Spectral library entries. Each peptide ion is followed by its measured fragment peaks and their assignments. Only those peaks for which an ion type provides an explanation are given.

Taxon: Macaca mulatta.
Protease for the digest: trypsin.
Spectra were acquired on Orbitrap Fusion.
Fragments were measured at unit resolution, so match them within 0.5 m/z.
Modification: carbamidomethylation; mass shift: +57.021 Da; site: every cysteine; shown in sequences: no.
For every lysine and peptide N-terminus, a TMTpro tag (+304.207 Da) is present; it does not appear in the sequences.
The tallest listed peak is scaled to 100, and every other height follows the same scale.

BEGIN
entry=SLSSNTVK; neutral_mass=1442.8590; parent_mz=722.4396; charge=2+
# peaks
392.20	14% = b1
451.35	100% = y1
452.18	14% = y1 iso1
487.27	11% = b2-18
505.41	32% = b2
550.45	34% = y2
592.46	24% = b3
651.57	26% = y3
661.52	8% = b4-18
679.34	20% = b4
713.45	77% = prec-18^2+
765.56	21% = y4
793.45	20% = b5
794.46	12% = b5 iso1
852.55	24% = y5
876.49	9% = b6-18
894.51	36% = b6
939.57	63% = y6
940.45	18% = y6 iso1
975.64	31% = b7-18
993.59	82% = b7
1052.68	35% = y7
END
Certainty: 0.99

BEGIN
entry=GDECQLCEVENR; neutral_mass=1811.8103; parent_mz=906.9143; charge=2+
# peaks
477.28	93% = b2
478.28	17% = b2 iso1
517.32	34% = y4
606.38	40% = b3
646.47	16% = y5
806.37	40% = y6
807.43	23% = y6 iso1
894.51	28% = b5
898.01	33% = prec-18^2+
919.56	17% = y7
1007.53	50% = b6
1008.53	33% = b6 iso1
1167.55	31% = b7
1168.64	17% = b7 iso1
1207.66	26% = y9
1296.62	54% = b8
1297.66	46% = b8 iso1
1336.66	100% = y10
1337.65	92% = y10 iso1
1395.58	33% = b9
1524.74	53% = b10
1525.79	46% = b10 iso1
1638.82	32% = b11
1639.94	23% = b11 iso1
END
Certainty: 0.99

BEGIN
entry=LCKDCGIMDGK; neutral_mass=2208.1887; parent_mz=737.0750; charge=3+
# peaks
508.44	100% = y2
509.42	20% = y2 iso1
563.36	93% = b4^2+
623.45	32% = y3
643.46	13% = b5^2+
671.84	15% = b6^2+
728.42	28% = b7^2+
794.01	28% = b8^2+
851.48	98% = b9^2+
880.06	21% = b10^2+
924.62	13% = y6
1084.63	31% = y7
1085.59	16% = y7 iso1
END
Certainty: 0.98

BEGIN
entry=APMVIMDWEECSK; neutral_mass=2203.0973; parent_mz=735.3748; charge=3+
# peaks
376.21	17% = b1
451.34	100% = y1
452.30	14% = y1 iso1
474.18	15% = b6^2+
531.73	16% = b7^2+
538.38	95% = y2
539.31	15% = y2 iso1
571.80	22% = y6^2+
604.39	10% = b3
624.86	65% = b8^2+
629.25	15% = y7^2+
680.38	9% = y3-18 or b9-18^2+
689.37	75% = b9^2+
694.87	7% = y8^2+
698.45	92% = y3
703.43	48% = b4
704.49	10% = b4 iso1
753.87	55% = b10^2+
816.57	51% = b5
817.50	14% = b5 iso1
827.45	74% = y4
833.91	23% = b11^2+
877.47	14% = b12^2+
938.46	8% = y5-18
947.57	39% = b6
948.50	12% = b6 iso1
956.45	38% = y5
957.48	14% = y5 iso1
1062.64	67% = b7
1063.58	27% = b7 iso1
1248.73	26% = b8
1249.64	11% = b8 iso1
1377.71	17% = b9
1378.53	7% = b9 iso1
END
Certainty: 0.99

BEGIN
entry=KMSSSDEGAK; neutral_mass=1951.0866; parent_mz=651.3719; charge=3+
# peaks
451.36	15% = y1
478.35	12% = b3^2+
521.82	9% = b4^2+
522.37	12% = y2
565.34	10% = b5^2+
579.43	38% = y3
580.44	11% = y3 iso1
622.89	100% = b6^2+
645.39	17% = prec-18^3+
687.40	47% = b7^2+
690.46	8% = y4-18
708.50	59% = y4
715.94	12% = b8^2+
751.43	12% = b9^2+
823.57	9% = y5
910.44	9% = y6
997.64	6% = y7
1084.55	7% = y8
END
Certainty: 0.99

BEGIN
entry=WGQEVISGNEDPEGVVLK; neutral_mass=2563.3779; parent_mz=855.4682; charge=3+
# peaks
451.33	68% = y1
452.28	17% = y1 iso1
523.32	25% = y7^2+
564.42	93% = y2
565.40	37% = y2 iso1
663.47	100% = y3
664.46	51% = y3 iso1
703.30	16% = b10^2+
730.75	9% = y11^2+
774.38	8% = y12^2+
819.49	19% = y5
831.45	8% = y13^2+
902.41	9% = b14^2+
904.43	21% = b5
942.60	8% = b15-18^2+
951.96	86% = b15^2+
1001.49	91% = b16^2+
1017.54	45% = b6
1018.52	37% = b6 iso1
1045.62	24% = y7
1046.79	15% = y7 iso1
1058.00	51% = b17^2+
1104.65	8% = b7
1161.57	15% = b8
1162.72	10% = b8 iso1
1404.69	12% = b10
1519.72	22% = b11
END
Certainty: 0.99